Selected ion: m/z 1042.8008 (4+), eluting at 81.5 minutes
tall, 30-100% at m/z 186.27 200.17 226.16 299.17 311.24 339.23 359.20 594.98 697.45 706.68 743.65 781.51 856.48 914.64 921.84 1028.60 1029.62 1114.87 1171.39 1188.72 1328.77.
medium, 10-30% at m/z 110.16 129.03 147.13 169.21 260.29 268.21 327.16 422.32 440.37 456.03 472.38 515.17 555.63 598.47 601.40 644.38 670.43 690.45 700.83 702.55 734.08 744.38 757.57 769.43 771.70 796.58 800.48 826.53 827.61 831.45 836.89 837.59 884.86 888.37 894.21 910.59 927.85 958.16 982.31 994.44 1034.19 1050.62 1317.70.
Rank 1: [+57.0215]-AAVKGNVVNLSLGFSHPVDHQLPAGITAEC[+57.0215]PTQTEIVLK (confidence 0.60) or AAVK[+57.0215]GNVVNLSLGFSHPVDHQLPAGITAEC[+57.0215]PTQTEIVLK (confidence 0.20)
Matched peaks (first sequence): 110.16 imm(H), 129.03 b1, 147.13 y1, 200.17 b2, 260.29 y2, 299.17 b3, 359.20 y3, 456.03 b9++, 472.38 y4, 594.98 y10++, 598.47 b6, 601.40 y5, 697.45 b7, 700.83 b20+++, 702.55 y6, 743.65 b21+++, 796.58 b8, 826.53 b16++, 856.48 b25+++, 910.59 b9, 914.64 y25+++ or y17++, 927.85 b27+++, 982.31 b19++, 994.44 b29+++, 1028.60 y9, 1029.62 y9 M+1, 1050.62 b20++, 1114.87 b21++, 1171.39 b22++, 1188.72 y10, 1317.70 y11

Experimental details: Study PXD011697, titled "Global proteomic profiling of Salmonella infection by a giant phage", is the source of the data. Conditions of this sample: organism: Salmonella enterica serovar Typhimurium; material: cells; medium: M9CA medium with glucose. Peptides were generated by digestion with trypsin. Measurements were performed with Orbitrap Fusion Lumos as the instrument. Fragments were measured at unit resolution, so match them within 0.5 m/z.